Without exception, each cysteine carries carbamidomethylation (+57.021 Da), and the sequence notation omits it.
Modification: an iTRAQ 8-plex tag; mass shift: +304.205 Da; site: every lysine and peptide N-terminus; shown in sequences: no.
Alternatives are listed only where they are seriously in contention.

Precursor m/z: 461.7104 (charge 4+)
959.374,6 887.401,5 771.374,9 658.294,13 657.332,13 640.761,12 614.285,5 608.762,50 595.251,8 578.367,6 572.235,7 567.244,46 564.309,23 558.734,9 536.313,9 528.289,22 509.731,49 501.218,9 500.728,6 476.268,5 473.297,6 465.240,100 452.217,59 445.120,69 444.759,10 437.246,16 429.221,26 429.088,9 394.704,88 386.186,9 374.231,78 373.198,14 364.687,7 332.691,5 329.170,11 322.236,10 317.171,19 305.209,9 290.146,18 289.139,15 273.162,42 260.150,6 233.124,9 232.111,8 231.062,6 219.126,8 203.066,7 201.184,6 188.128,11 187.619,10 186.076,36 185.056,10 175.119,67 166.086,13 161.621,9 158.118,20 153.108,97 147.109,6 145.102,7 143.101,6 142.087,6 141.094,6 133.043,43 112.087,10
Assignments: 112.087 imm(R-NH3), 133.043 imm(C(cam)), 175.119 y1, 203.066 int(DD-CO), 231.062 int(DD), 273.162 y4++, 290.146 y2, 305.209 whole tag, 329.170 y5-NH3++, 386.186 y6-NH3++, 394.704 y6++, 429.221 y3-NH3, 437.246 a1, 452.217 y7++, 465.240 b1, 500.728 y8-H2O++, 501.218 y8-NH3++, 509.731 y8++, 528.289 y4-NH3, 536.313 a2, 558.734 y9-NH3++, 564.309 b2, 567.244 y9++, 608.762 y10-CH4SO++, 640.761 y10++, 657.332 y5-NH3, 771.374 y6-NH3
Top hit: CVM[+15.9949]DDDNEVRDR - 0.99
Elemental formula: C64[13C]7H118N23[15N]O29S2
Precursor error: -1.0 ppm
Cleavages seen: 9 of 11
From protein: Coatomer subunit gamma-1 (Copg1, Q4AEF8)
Measured neutral mass: 1842.812 Da
Stretches of unproven order: N7-E8, V9-R10

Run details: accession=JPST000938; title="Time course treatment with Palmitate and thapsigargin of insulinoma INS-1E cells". The sample was sourced from Rattus rattus. Recorded for this sample: material: INS-1E insulinoma cells; strain: INS-1E. Digested with trypsin. Acquisition details: instrument LTQ Orbitrap Velos, fragmentation HCD.